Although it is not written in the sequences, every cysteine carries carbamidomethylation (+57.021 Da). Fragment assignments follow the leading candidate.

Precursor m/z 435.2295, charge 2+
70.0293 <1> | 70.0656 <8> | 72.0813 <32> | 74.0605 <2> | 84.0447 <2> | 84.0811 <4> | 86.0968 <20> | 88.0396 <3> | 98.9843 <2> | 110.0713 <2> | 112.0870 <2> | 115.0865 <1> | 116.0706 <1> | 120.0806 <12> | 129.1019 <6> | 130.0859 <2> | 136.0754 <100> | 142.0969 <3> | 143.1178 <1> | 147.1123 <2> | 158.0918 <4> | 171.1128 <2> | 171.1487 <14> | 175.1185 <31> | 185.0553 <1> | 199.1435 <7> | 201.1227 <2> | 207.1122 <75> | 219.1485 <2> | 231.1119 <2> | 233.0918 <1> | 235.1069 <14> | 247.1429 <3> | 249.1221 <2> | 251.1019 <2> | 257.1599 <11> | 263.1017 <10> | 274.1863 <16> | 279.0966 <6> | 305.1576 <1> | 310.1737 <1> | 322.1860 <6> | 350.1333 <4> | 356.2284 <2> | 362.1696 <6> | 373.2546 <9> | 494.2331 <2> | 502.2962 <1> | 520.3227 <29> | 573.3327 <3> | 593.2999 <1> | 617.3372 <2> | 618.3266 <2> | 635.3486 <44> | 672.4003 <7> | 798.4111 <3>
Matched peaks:
| m/z | ion |
|---|---|
| 72.0813 | V immonium |
| 88.0396 | D immonium |
| 112.0870 | R-NH3 immonium |
| 120.0806 | F immonium |
| 136.0754 | Y immonium |
| 158.0918 | y1-NH3 |
| 171.1487 | internal VV-CO |
| 175.1185 | y1 |
| 199.1435 | internal VV |
| 207.1122 | a2 |
| 219.1485 | internal FV-CO |
| 235.1069 | b2 |
| 247.1429 | internal FV |
| 251.1019 | internal YD-CO |
| 257.1599 | y2-NH3 |
| 263.1017 | internal DF |
| 274.1863 | y2 |
| 279.0966 | internal YD |
| 350.1333 | b3 |
| 356.2284 | y3-NH3 |
| 362.1696 | internal DFV |
| 373.2546 | y3 |
| 520.3227 | y4 |
| 617.3372 | y5-H2O |
| 618.3266 | y5-NH3 |
| 635.3486 | y5 |
| 798.4111 | y6 |
Peptide: AYDFVVR
Posterior probability: 99%
Modified residues: none | Elemental formula: C41H60N10O11 | Error: +0.2 ppm | Share of listed intensity explained: 83% | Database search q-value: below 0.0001 | Residues whose order the peaks leave open: none

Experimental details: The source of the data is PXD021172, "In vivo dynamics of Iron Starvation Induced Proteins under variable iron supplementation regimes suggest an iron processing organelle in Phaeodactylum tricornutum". Source species: Phaeodactylum tricornutum. The sample: material: cells. The proteins were cleaved with trypsin. Which instrument? Q Exactive Plus.